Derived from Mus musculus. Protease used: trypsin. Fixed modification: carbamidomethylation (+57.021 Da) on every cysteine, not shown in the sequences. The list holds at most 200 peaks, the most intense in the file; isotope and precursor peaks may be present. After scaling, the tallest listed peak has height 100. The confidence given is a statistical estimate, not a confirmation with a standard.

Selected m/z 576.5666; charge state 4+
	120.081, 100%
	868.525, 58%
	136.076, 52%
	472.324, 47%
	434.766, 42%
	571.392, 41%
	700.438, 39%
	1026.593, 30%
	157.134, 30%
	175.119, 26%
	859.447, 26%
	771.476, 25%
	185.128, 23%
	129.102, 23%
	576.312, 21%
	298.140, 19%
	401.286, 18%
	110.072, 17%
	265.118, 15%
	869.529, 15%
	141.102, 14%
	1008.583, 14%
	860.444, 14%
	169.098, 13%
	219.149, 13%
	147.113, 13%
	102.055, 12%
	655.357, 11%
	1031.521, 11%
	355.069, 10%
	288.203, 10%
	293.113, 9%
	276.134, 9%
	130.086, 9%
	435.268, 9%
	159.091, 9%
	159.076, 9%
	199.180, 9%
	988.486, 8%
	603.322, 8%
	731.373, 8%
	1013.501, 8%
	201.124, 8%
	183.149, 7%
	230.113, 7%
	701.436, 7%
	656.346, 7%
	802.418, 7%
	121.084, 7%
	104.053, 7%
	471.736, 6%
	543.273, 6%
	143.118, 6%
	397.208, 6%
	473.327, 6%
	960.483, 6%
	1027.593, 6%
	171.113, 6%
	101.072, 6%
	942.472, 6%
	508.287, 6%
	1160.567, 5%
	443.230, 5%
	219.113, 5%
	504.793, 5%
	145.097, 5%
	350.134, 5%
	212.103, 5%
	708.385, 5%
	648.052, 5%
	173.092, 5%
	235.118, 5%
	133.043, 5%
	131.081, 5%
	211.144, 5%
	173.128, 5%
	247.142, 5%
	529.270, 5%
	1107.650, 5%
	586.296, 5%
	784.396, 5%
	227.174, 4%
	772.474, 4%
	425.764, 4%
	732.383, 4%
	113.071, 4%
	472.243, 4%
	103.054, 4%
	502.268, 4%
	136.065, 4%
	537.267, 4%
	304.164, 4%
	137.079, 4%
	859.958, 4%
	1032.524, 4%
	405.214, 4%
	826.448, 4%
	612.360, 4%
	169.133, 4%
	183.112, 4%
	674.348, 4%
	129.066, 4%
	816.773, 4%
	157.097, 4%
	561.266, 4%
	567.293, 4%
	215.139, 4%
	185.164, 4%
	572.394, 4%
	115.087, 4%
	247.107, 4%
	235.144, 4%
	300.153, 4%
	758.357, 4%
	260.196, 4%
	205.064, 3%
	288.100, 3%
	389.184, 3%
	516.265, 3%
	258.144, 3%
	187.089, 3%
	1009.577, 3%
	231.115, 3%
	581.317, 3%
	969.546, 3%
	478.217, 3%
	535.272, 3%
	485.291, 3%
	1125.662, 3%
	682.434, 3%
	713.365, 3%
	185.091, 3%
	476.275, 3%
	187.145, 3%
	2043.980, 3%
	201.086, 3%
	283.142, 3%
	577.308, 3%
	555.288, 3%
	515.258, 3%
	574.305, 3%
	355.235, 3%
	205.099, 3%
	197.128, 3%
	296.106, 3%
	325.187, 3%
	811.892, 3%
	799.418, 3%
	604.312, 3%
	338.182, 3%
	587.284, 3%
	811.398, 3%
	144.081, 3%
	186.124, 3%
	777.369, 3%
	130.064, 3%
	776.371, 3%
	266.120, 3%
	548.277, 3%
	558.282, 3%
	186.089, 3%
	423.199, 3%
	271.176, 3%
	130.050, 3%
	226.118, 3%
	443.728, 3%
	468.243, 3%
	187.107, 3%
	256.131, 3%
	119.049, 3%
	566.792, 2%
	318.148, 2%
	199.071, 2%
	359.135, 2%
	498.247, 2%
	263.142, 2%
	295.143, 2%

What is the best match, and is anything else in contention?
ALIGM[Oxidation]TAGATGAFVGTPAEVALIR - 0.99

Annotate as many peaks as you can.
immonium F = 120.08 | y8 = 868.53 | y4 = 472.32 | y8++ = 434.77 | y5 = 571.39 | y6 = 700.44 | y10 = 1026.59 | a2 = 157.13 | y1 = 175.12 | y7 = 771.48 | b2 = 185.13 | VG-CO internal = 129.10 | PAE internal = 298.14 | y3 = 401.29 | y8 iso1 = 869.53 | PA-CO internal = 141.10 | y10-H2O = 1008.58 | PA internal = 169.10 | FV-CO internal = 219.15 | immonium E = 102.06 | b12 = 1031.52 | y2 = 288.20 | GAF internal = 276.13 | y8++ iso1 = 435.27 | TG internal = 159.08 | LI-CO internal = 199.18 | b6 = 603.32 | b8 = 731.37 | b12-H2O = 1013.50 | TAG internal = 230.11 | y6 iso1 = 701.44 | b7-H2O = 656.35 | b9 = 802.42 | immonium F iso1 = 121.08 | immonium M = 104.05 | IG-CO internal = 143.12 | PAEV internal = 397.21 | y4 iso1 = 473.33 | b11 = 960.48 | y10 iso1 = 1027.59 | IG internal = 171.11 | AG-CO internal = 101.07 | b11-H2O = 942.47 | b13-H2O = 1160.57 | AF internal = 219.11 | y10-H2O++ = 504.79 | TA-CO internal = 145.10 | TAG-H2O internal = 212.10 | TA internal = 173.09 | TG-CO internal = 131.08 | FV internal = 247.14 | y11-H2O = 1107.65 | b9-H2O = 784.40 | LI internal = 227.17 | y7 iso1 = 772.47 | y8-H2O++ = 425.76 | b8 iso1 = 732.38 | b5 = 502.27 | FVG internal = 304.16 | b12 iso1 = 1032.52 | FVGT internal = 405.21 | b7 = 674.35 | AG internal = 129.07 | VG internal = 157.10 | y5 iso1 = 572.39 | AEV internal = 300.15 | GM[Oxidation] internal = 205.06 | VGT internal = 258.14 | y9++ = 485.29 | y11 = 1125.66 | b8-H2O = 713.37 | AE internal = 201.09 | b4 = 355.24 | y2-NH3 = 271.18 | PAEVA internal = 468.24 | GTP internal = 256.13 | IGM[Oxidation] internal = 318.15